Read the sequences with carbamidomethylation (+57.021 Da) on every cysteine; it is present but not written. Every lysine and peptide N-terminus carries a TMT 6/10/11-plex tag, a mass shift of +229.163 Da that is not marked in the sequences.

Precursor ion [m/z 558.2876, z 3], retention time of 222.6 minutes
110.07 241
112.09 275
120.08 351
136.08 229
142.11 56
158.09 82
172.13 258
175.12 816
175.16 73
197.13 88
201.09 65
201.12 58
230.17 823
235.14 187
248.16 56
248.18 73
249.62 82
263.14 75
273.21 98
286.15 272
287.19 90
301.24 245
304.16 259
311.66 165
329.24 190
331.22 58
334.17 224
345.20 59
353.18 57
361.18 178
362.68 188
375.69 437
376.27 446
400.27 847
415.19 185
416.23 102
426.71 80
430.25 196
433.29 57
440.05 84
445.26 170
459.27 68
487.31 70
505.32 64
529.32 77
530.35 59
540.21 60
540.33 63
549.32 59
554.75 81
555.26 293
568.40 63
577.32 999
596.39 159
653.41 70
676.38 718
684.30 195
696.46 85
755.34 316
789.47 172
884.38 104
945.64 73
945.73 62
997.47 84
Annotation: 175.12 y1 | 304.16 y2 | 361.18 y3 | 249.62 y4++ | 555.26 y5 | 684.30 y6 | 755.34 y7 | 884.38 y8 | 997.47 y9 | 430.25 b2 | 577.32 b3 | 676.38 b4 | 789.47 b5 | 158.09 y1-NH3 | 286.15 y2-H2O | 331.22 a1 | 549.32 a3 | 201.09 int(EA) | 110.07 immonium H | 112.09 immonium R-NH3 | 120.08 immonium F | 230.17 cleaved tag
Best match: EAFVIEAEGHGER, firm, 99%
PTMs: only the fixed ones; Formula: C70[13C]4H114N19[15N]O24; Mass error: -0.6 ppm; Explained intensity: 53%; Cleavages seen: 11 of 12; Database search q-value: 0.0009; Measured neutral mass: 1671.841 Da; Residues whose order the peaks leave open: E1-A2

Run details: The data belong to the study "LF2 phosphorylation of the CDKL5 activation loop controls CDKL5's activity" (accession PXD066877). Sample: Chlamydomonas reinhardtii. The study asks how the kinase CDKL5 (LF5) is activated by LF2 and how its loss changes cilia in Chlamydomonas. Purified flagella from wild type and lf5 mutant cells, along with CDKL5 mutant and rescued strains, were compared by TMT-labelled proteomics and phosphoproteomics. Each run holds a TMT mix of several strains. The sample: method: TMT 6-plex, Q Exactive Plus. For digestion, trypsin was used. Fragmentation | HCD.